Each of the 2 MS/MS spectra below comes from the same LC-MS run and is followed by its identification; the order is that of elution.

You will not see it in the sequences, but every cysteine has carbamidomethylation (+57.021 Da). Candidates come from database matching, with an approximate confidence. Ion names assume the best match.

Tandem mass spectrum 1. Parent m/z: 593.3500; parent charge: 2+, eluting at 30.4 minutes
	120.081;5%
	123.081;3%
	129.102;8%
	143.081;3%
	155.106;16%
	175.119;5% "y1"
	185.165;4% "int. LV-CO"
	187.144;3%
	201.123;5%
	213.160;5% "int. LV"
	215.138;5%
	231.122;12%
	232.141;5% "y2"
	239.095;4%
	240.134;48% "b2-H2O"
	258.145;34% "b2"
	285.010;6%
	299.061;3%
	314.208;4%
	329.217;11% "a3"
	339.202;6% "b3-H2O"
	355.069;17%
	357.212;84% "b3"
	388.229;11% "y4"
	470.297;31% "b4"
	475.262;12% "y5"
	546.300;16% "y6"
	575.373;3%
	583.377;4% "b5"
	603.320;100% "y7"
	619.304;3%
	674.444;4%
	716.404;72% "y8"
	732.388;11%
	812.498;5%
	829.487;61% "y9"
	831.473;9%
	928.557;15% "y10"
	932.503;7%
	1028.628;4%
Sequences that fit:
* (carb)-TLVLIGASGVGR | 99%
Modified residues: carbamylation on the N-terminus

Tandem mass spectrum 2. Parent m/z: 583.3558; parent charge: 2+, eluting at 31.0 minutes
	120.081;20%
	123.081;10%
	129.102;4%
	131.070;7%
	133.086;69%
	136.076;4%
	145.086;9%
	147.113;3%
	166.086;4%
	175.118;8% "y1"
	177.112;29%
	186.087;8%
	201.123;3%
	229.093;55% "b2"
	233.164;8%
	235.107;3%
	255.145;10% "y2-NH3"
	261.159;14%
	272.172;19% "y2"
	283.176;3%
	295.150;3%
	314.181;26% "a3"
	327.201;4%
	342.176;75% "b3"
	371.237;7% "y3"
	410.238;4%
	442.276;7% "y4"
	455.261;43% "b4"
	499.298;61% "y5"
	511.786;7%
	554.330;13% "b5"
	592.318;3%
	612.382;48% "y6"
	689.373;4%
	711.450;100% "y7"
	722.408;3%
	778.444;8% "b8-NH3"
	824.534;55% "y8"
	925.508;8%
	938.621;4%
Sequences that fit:
* (carb)-ANLIVLGAVPR | 99%
Modified residues: carbamylation on the N-terminus

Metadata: Biological source: Homo sapiens. Digestion was done with trypsin. Note that fragmentation was by HCD.